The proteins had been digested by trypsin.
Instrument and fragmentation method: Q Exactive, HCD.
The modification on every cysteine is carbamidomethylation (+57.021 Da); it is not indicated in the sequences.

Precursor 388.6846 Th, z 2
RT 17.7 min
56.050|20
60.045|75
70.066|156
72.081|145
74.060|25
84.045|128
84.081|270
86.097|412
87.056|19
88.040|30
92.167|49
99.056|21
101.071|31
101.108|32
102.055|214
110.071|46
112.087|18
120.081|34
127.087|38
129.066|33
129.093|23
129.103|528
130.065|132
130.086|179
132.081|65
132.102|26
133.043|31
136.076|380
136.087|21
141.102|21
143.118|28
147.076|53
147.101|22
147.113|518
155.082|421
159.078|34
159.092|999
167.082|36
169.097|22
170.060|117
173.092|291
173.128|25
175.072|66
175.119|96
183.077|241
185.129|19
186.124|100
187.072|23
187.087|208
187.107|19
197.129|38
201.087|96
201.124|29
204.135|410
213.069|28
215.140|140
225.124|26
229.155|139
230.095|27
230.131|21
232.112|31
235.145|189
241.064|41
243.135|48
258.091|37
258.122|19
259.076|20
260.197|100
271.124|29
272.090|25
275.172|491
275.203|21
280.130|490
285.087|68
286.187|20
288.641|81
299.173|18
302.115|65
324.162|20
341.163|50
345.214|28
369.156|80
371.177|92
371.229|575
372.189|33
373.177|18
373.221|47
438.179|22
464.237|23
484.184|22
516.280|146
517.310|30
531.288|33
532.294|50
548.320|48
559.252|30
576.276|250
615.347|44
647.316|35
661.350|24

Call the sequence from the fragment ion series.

Precursor m/z = 388.6846, charge = 2+, neutral mass = 775.355 Da.

From the C-terminus, the y series, with water plus one proton (19.018) as its origin:
y1 147.113: +128.095 = K
y2 204.135: +57.022 = G
y3 275.172: +71.037 = A
y5 576.276: +301.104 = tentatively D + W, order unknown
y6 647.316: +71.040 = A
Gap between the last y ion and the whole peptide (MH+): 129.05 = E

Together the steps give EA{301.104}AGK, with each open stretch written as its mass.

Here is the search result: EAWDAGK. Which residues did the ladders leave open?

WD weighs 301.106, for the gap of 301.104.
The whole peptide comes to 775.350 Da, against 775.355 measured.

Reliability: near certain
Fragment assignments:
147.113 y1 +K
204.135 y2 +G
275.172 y3 +A
576.276 y5 +WD
288.641 y5^2
647.316 y6 +A
324.162 y6^2
201.087 b2 +EA
129.103 y1-18
130.086 y1-17
186.124 y2-18
187.107 y2-17
372.189 y4-18
187.087 y4-17^2
559.252 y5-17
280.130 y5-17^2
183.077 b2-18
369.156 b3-18
484.184 b4-18
102.055 a1
173.092 a2
101.071 internal-AG-28
129.066 internal-AG
159.078 internal-DA-28
187.072 internal-DA
230.131 internal-AW-28
258.122 internal-AW
302.115 internal-WD
84.045 E-18 immonium
84.081 K-17 immonium
88.040 D immonium
101.108 K immonium
159.092 W immonium